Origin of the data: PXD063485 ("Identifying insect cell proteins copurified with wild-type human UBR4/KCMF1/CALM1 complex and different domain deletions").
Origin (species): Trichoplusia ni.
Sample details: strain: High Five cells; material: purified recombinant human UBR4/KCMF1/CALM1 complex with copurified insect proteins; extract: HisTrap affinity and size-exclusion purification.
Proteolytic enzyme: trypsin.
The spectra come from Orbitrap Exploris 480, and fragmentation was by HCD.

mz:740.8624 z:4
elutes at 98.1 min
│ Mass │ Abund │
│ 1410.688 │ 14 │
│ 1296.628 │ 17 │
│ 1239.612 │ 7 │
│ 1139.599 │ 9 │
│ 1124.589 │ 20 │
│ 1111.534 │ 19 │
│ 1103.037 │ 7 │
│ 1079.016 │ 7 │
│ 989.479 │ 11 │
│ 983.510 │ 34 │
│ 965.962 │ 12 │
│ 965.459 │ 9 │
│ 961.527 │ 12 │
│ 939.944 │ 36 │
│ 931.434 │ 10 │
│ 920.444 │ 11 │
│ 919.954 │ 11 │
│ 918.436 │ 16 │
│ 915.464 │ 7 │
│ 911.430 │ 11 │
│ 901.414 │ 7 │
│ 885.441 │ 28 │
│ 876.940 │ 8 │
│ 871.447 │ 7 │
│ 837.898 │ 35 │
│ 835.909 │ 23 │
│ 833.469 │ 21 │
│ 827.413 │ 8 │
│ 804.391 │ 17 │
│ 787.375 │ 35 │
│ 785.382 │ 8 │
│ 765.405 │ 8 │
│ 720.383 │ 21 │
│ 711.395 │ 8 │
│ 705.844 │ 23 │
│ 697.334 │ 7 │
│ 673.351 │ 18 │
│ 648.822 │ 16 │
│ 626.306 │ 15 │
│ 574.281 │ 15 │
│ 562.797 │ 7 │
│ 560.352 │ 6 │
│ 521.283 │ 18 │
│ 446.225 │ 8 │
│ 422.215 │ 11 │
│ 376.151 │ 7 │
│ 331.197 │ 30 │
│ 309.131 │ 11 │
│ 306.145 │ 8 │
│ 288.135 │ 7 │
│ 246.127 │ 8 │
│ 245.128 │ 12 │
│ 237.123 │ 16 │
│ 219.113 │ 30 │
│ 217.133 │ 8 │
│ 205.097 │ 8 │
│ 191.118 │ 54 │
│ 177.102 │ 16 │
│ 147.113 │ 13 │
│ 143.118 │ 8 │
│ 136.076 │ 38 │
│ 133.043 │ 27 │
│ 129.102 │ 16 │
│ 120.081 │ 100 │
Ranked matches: {"AFVGNHLPFVGFTYNGDYQLC(cam)SRGLK": "good, 90%"}
Modifications: carbamidomethylation on C21
Chemical formula: C136H198N36O37S
Precursor mass error: -7.9 ppm
Source protein: Rho-associated protein kinase let-502 (LOC113493196, A0A7E5VF05)
Position in protein: 388-413
Measured neutral mass: 2959.420 Da
Order not fixed by the main ion series: A1-F2, V3-H6, P8-F9, S22-L25
Identified fragments: 147.113 = y1, 560.352 = y5, 720.383 = y6, 833.469 = y7, 961.527 = y8, 1124.589 = y9, 562.797 = y9 2+, 1239.612 = y10, 1296.628 = y11, 648.822 = y11 2+, 1410.688 = y12, 705.844 = y12 2+, 787.375 = y13 2+, 837.898 = y14 2+, 911.430 = y15 2+, 939.944 = y16 2+, 989.479 = y17 2+, 1111.534 = y19 2+, 219.113 = b2, 626.306 = b6, 983.510 = b9, 1139.599 = b11, 129.102 = y1-H2O, 697.334 = y12-NH3 2+, 931.434 = y16-NH3 2+, 191.118 = a2, 177.102 = internal GF-CO, 205.097 = internal GF, 217.133 = internal PF-CO, 245.128 = internal PF, 288.135 = internal GFT-H2O, 306.145 = internal GFT, 309.131 = internal GNH, 422.215 = internal GNHL, 120.081 = imm(F), 133.043 = imm(C(cam)), 136.076 = imm(Y)